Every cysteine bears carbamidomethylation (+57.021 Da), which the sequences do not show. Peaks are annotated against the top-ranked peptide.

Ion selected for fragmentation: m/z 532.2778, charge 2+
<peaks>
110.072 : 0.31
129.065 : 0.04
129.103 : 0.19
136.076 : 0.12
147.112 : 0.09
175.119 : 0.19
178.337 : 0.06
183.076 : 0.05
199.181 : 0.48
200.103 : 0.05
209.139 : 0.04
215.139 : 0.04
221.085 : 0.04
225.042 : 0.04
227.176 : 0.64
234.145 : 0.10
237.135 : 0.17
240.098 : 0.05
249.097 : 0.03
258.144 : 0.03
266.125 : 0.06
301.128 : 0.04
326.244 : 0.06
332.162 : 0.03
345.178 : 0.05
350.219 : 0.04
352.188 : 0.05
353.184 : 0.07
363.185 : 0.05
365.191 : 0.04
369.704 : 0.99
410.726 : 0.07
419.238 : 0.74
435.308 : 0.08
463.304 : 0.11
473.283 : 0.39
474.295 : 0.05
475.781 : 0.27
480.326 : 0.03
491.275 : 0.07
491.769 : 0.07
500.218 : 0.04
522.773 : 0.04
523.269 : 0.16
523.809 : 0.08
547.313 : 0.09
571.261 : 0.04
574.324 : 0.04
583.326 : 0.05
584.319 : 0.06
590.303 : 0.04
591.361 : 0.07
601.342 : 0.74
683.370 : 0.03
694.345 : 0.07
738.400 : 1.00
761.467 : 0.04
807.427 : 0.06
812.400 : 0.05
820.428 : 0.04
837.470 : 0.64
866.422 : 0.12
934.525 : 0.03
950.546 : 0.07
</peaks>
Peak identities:
129.103  y1-H2O
147.112  y1
234.145  y2
240.098  b2-NH3
345.178  y3-H2O
353.184  b3-NH3
363.185  y3
500.218  b4-NH3
523.269  prec-H2O(2+)
547.313  y5
571.261  b5-NH3
694.345  y6
807.427  y7
812.400  b7-H2O
Plausible peptides:
1. QQLM(ox)AIESK - good, 90%
Modifications: oxidation on M4 | Chemical formula: C44H78N12O16S | Calculated monoisotopic mass: 1062.5379 Da | Error: +2.9 ppm | Intensity explained: 11% | Bond coverage: 6 of 8 | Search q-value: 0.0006 | Taxon: Vibrio cholerae | Measured neutral mass: 1062.541 Da | Order taken from the database: A5-I6
Likely also present: ILVHQGLQR, charge 2, m/z 532.32; its peaks: y1 175.119, b2 227.176, b3 326.244, b4 463.304, y4 473.283, b5 591.361, y5 601.342, y6 738.400, b7 761.467, y7 837.470, y8 950.546

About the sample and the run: Source organism: Vibrio cholerae O1 biovar El Tor str. N16961. Sample conditions: strain: N16961; material: membrane fraction; fraction: gel band 10. The protease here was trypsin. These spectra were measured on Orbitrap Fusion Lumos.